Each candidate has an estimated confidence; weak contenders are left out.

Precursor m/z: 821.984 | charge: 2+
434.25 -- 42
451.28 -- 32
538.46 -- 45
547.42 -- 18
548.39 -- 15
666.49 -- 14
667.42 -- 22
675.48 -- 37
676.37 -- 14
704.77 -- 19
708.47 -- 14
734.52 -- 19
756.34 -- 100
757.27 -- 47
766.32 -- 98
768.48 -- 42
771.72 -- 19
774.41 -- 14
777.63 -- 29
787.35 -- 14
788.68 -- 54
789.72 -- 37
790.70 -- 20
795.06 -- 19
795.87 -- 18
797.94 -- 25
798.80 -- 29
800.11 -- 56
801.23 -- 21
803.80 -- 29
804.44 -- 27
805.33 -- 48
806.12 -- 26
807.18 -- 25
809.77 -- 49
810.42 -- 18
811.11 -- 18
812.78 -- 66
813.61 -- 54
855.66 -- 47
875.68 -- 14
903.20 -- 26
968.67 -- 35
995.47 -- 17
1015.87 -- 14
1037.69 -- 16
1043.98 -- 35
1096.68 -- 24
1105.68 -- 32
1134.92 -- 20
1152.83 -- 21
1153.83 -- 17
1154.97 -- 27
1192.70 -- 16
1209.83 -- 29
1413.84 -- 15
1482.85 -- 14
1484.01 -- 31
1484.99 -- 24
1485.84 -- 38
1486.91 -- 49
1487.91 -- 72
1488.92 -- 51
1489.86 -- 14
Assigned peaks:
434.25 b1
451.28 y1
538.46 y2
547.42 b2
667.42 y3
675.48 b3
676.37 b3 M+1
768.48 y4
788.68 b4
812.78 prec-H2O²⁺
855.66 y5
875.68 b5
968.67 y6
1096.68 y7
1105.68 b7
1192.70 b8
1209.83 y8
Peptide call: [+304.2071]-ELQLSTESK[+304.2071] (99%)
Chemical formula: C59[13C]14H125N13[15N]4O24
Bond coverage: 8 of 8
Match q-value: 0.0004
From protein: Progesterone-induced-blocking factor 1 (PIBF1, Q8WXW3)
Protein positions: 444-452
Organism: Homo sapiens
Neutral mass: 1641.953 Da
Stretches of unproven order: none

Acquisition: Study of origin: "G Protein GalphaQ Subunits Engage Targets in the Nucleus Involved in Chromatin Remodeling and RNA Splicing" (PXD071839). Species sampled: Homo sapiens. The sample: strain: HEK293A; material: cells; extract: streptavidin pulldown of biotinylated proteins; multiplexed conditions: Galphaq(Q209L)-TurboID, Galphaq(wild type)-TurboID, TurboID-CaaX control. Protein cleavage by trypsin. Spectra were acquired by CID fragmentation; the instrument was Orbitrap Fusion. Fragment tolerance: 0.5 m/z.